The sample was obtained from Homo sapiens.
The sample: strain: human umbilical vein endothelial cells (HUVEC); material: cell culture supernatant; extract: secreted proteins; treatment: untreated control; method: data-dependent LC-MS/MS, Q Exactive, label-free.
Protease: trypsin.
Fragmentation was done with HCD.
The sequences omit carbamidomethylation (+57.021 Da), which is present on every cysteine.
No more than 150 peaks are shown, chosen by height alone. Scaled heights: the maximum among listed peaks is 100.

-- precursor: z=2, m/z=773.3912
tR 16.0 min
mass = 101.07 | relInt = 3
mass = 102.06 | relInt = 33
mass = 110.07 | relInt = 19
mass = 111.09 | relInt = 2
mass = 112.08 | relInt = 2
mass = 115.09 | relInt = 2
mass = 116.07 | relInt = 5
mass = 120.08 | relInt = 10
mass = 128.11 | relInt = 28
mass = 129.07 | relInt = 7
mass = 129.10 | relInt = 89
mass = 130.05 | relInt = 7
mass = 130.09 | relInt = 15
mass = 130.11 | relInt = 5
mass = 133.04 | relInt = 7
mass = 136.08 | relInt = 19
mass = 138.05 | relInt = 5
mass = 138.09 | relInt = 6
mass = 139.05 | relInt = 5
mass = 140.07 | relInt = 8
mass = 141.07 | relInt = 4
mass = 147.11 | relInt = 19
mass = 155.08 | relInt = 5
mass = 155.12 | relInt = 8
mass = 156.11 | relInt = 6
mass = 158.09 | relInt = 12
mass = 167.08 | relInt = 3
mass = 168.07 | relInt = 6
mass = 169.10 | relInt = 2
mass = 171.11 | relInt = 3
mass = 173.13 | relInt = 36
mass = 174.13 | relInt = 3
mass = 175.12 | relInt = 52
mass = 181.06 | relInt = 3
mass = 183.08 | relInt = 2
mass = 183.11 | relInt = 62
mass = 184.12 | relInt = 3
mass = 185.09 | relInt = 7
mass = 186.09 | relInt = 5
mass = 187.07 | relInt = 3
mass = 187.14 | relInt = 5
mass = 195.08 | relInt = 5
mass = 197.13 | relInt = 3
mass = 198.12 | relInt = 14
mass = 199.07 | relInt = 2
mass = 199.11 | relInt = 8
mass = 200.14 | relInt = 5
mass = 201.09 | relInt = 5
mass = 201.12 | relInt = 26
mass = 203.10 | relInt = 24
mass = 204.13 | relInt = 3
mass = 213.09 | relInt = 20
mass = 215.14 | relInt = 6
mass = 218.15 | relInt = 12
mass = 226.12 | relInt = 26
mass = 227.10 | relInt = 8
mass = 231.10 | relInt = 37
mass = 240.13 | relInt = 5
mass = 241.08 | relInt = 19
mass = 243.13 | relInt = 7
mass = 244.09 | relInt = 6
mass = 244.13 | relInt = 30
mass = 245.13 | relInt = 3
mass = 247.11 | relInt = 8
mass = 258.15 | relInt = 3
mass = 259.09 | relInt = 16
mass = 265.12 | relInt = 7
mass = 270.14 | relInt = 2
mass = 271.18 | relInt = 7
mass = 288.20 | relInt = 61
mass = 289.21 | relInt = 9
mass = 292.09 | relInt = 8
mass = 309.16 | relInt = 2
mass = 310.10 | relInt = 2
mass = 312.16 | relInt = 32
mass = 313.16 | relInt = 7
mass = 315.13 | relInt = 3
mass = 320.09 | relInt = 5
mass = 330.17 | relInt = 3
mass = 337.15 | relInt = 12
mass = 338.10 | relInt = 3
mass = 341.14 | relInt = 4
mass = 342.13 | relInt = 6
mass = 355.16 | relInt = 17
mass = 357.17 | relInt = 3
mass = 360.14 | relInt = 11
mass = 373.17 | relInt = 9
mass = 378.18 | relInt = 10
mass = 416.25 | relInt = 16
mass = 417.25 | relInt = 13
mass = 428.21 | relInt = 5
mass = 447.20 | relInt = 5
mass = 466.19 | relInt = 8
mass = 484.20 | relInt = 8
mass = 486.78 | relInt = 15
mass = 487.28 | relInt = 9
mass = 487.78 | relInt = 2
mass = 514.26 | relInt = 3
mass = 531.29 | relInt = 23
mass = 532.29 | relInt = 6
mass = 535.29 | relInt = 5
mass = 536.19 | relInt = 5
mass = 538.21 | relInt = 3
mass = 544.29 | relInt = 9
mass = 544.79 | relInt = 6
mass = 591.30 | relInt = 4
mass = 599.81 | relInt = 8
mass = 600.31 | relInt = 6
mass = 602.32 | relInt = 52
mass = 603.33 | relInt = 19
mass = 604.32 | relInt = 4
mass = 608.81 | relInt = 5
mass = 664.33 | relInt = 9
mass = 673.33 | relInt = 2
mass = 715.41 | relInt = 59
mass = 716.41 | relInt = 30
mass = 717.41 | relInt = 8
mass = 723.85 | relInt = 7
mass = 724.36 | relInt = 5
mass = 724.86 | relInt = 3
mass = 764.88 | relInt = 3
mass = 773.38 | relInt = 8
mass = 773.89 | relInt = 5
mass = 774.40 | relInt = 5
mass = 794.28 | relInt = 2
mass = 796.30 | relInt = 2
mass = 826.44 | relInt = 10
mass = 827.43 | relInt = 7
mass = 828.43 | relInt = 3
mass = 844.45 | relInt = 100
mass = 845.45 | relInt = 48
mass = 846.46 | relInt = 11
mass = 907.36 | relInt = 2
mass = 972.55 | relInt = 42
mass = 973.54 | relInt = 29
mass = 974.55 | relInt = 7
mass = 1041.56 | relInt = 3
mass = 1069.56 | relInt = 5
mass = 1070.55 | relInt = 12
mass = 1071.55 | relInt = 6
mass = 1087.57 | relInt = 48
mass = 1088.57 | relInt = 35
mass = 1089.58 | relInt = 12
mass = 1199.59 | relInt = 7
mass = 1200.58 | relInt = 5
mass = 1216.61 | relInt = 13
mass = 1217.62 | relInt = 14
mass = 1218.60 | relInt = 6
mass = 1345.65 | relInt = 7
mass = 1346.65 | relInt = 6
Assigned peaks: 175.12 y1 +R | 288.20 y2 +L | 531.29 y4 +NE | 602.32 y5 +A | 715.41 y6 +L | 844.45 y7 +E | 972.55 y8 +K | 486.78 y8++ | 1087.57 y9 +N[Deamidated] | 544.29 y9++ | 1216.61 y10 +E | 608.81 y10++ | 1345.65 y11 +E | 673.33 y11++ | 723.85 y12++ +T | 201.12 b2 +VT | 330.17 b3 +E | 158.09 y1-NH3 | 271.18 y2-NH3 | 514.26 y4-NH3 | 826.44 y7-H2O | 827.43 y7-NH3 | 1069.56 y9-H2O | 1070.55 y9-NH3 | 535.29 y9-H2O++ | 1199.59 y10-NH3 | 599.81 y10-H2O++ | 664.33 y11-H2O++ | 183.11 b2-H2O | 312.16 b3-H2O | 173.13 a2 | 764.88 p-NH3++ | 186.09 internal AN | 203.10 internal TE-CO | 213.09 internal TE-H2O | 215.14 internal EL-CO | 231.10 internal TE | 240.13 internal KE-H2O | 241.08 internal EE-H2O | 243.13 internal EL | 244.09 internal NE | 244.13 internal N[Deamidated]K | 258.15 internal KE | 259.09 internal EE | 315.13 internal ANE | 342.13 internal TEE-H2O | 355.16 internal EN[Deamidated]K-H2O | 357.17 internal NEL | 360.14 internal TEE | 373.17 internal EN[Deamidated]K | 428.21 internal ELAN | 102.06 Imm-E | 174.13 a2 13C | 184.12 b2-H2O 13C | 245.13 internal N[Deamidated]K 13C | 289.21 y2 13C | 313.16 b3-H2O 13C | 487.28 y8++ 13C | 487.78 y8++ 13C2 | 532.29 y4 13C | 544.79 y9++ 13C | 600.31 y10-H2O++ 13C | 603.33 y5 13C | 716.41 y6 13C | 717.41 y6 13C2 | 724.36 y12++ 13C | 724.86 y12++ 13C2 | 828.43 y7-NH3 13C | 845.45 y7 13C | 846.46 y7 13C2 | 973.54 y8 13C | 974.55 y8 13C2 | 1071.55 y9-NH3 13C | 1088.57 y9 13C | 1089.58 y9 13C2 | 1217.62 y10 13C | 1346.65 y11 13C
Rank 1: VTEEN[Deamidated]KELANELR (confidence 0.99)
Modified residues: deamidation on N5; Intensity explained: 69%; Bonds covered: 11 of 12; Observed mass: 1544.768 Da